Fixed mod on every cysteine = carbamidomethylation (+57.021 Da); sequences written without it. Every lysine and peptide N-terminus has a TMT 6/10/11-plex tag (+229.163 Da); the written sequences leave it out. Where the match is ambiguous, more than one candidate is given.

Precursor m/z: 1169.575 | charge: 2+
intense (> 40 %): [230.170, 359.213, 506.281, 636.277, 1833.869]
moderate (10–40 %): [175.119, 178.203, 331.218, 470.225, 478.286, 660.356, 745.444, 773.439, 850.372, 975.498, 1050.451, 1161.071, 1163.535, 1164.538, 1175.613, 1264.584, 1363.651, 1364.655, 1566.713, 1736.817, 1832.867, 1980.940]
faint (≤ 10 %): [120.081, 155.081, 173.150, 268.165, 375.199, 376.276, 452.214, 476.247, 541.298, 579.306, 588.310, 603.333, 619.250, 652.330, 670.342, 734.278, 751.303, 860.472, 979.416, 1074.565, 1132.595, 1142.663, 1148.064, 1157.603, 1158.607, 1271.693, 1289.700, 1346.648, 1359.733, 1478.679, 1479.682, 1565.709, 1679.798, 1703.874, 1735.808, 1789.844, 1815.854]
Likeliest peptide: EFPGLSDVTIAEVDCTAER
Reliability: 99%
Monoisotopic mass: 2337.1361 Da | Matched intensity: 78% | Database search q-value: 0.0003 | Source protein: Thioredoxin domain-containing protein 5 (Txndc5, Q91W90) | Protein positions: 352-370 | Observed mass: 2337.135 Da | Order not shown by the fragments: A17-E18
Marked peaks: {"y1 +R": 175.119, "y3 +AE": 375.199, "y4 +T": 476.247, "y5 +C": 636.277, "y6 +D": 751.303, "y7 +V": 850.372, "y8 +E": 979.416, "y9 +A": 1050.451, "y10 +I": 1163.535, "y11 +T": 1264.584, "y12 +V": 1363.651, "y13 +D": 1478.679, "y14 +S": 1565.709, "y16 +GL": 1735.808, "y17 +P": 1832.867, "b1 +E": 359.213, "b2 +F": 506.281, "b3 +P": 603.333, "b4 +G": 660.356, "b5 +L": 773.439, "b6 +S": 860.472, "b7 +D": 975.498, "b8 +V": 1074.565, "b9 +T": 1175.613, "b11 +IA": 1359.733, "y5-17": 619.250, "y6-17": 734.278, "y17-17": 1815.854, "b9-18": 1157.603, "a1": 331.218, "a2": 478.286, "a5": 745.444, "precursor-17(2+)": 1161.071, "int PG": 155.081, "int PGL": 268.165, "int PGLSD": 470.225, "immonium F": 120.081, "tag ion": 230.170, "b9-18 iso1": 1158.607, "y10 iso1": 1164.538, "y12 iso1": 1364.655, "y13 iso1": 1479.682}

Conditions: Sample from Mus musculus. Proteolytic enzyme: trypsin. Instrument used: Orbitrap Fusion Lumos. Fragmentation used: HCD.